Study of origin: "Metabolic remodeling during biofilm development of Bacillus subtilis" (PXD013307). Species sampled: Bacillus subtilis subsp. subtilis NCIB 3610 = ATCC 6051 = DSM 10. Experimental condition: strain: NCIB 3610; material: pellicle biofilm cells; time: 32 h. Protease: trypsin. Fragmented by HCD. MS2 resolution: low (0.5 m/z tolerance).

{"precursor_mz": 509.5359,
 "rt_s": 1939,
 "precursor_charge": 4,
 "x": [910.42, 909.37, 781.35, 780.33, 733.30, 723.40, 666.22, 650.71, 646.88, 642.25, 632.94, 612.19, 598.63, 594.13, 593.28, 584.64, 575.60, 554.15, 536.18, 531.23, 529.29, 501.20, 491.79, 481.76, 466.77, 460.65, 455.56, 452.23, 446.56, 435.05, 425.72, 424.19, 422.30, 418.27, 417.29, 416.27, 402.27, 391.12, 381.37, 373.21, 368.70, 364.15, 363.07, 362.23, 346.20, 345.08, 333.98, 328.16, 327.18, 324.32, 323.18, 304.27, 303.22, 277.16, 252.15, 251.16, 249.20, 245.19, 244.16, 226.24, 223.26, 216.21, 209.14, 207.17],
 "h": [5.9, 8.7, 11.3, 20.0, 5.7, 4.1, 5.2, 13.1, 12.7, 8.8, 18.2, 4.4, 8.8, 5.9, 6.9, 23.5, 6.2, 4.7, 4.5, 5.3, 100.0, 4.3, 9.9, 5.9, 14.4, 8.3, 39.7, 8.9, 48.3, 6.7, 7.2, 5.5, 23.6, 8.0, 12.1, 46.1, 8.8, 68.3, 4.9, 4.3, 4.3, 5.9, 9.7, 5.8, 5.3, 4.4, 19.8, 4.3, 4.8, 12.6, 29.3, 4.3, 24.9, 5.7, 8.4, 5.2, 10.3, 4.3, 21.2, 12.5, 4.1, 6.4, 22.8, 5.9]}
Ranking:
#1 HILHPLLHQNVSDISGVR (confident, 99%)
PTMs: none | Molecular formula: C90H147N29O25 | Theoretical neutral mass: 2034.1123 Da | Error: +1.1 ppm | Explained intensity: 3% | Cleavages seen: 4 of 17 | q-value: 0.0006 | Protein match: Polyketide synthase PksL (pksL, Q05470) | Protein's organism: Bacillus subtilis | Precursor neutral mass: 2034.114 Da | Residues the ladder does not order: H1-I2, L3-H4, P5-V11, S12-D13, I14-R18
Fragment ions: b2 (251.16) | b3-H2O (346.20) | b4 (501.20) | y5 (531.23) | y7 (733.30)